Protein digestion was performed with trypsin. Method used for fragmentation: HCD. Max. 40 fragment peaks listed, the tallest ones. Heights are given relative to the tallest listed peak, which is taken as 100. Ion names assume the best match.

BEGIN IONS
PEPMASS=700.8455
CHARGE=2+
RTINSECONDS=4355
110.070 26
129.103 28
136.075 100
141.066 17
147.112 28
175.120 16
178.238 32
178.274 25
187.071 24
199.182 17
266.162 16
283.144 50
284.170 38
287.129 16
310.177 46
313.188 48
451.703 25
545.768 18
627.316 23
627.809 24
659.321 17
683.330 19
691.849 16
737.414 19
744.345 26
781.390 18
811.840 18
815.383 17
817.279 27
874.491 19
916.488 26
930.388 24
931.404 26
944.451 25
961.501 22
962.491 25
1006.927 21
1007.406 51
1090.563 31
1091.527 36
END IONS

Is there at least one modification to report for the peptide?
Modifications to report: none.

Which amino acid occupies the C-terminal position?
Lysine, i.e. K.

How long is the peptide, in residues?
Peptide length = 11 residues.

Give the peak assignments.
147.11 [y(1)], 310.18 [y(2)], 737.41 [y(6)], 874.49 [y(7)], 961.50 [y(8)], 1090.56 [y(9)], 627.32 [y(10)^2], 962.49 [b(8)], 1091.53 [b(9)], 627.81 [b(10)^2], 129.10 [y(1)-H2O], 944.45 [b(8)-H2O], 283.14 [a(2)], 691.85 [prec-H2O^2], 110.07 [imm. H], 136.08 [imm. Y]

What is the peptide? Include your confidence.
FYESHGKLEYK [0.99]

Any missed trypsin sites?
1, located after K7.

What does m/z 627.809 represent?
m/z: 627.809 | Ion: b(10)^2 | Description: the first 10 residues (FYESHGKLEY), charge 2+